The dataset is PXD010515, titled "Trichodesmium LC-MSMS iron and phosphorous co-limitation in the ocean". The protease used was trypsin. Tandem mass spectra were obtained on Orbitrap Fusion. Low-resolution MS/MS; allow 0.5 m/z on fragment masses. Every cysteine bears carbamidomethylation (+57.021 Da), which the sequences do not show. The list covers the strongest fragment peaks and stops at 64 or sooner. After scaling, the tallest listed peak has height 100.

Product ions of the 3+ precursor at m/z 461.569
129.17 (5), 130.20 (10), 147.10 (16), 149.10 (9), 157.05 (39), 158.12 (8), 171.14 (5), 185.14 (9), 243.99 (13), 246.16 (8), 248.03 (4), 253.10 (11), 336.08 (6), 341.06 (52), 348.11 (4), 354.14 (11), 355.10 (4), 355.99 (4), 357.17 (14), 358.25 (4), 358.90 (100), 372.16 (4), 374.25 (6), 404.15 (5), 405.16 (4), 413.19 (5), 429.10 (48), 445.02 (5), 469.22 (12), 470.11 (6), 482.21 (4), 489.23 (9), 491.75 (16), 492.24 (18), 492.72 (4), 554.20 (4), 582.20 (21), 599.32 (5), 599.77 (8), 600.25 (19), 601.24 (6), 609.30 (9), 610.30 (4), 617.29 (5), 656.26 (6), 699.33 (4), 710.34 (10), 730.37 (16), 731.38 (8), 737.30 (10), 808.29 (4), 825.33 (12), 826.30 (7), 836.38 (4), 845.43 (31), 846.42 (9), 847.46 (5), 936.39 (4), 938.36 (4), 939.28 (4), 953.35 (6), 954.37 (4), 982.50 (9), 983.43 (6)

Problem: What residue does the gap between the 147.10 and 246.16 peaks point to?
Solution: It works out to 99.06, which fits valine (V) (residue mass 99.07).

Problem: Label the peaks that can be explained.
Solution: 147.10 is y1 +K; 246.16 is y2 +V; 374.25 is y3 +Q; 489.23 is y4 +D; 617.29 is y5 +Q; 730.37 is y6 +L; 845.43 is y7 +D; 982.50 is y8 +H; 492.24 is y8++; 599.77 is y10++ +SE; 656.26 is y11++ +L; 185.14 is b2 +AL; 129.17 is y1-H2O; 599.32 is y5-H2O; 157.05 is a2; 731.38 is y6 iso1; 846.42 is y7 iso1; 983.43 is y8 iso1

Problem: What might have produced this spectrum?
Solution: ALSEHDLQDQVK
How sure: near certain
Lower-ranked matches: none found

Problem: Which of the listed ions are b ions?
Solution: b2.

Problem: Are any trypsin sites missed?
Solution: The peptide contains none.

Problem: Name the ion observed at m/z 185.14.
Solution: m/z 185.14 is b2: the first 2 residues (AL), charge 1+.

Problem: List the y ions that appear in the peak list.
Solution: y1, y2, y3, y4, y5, y6, y7, y8, y10 and y11.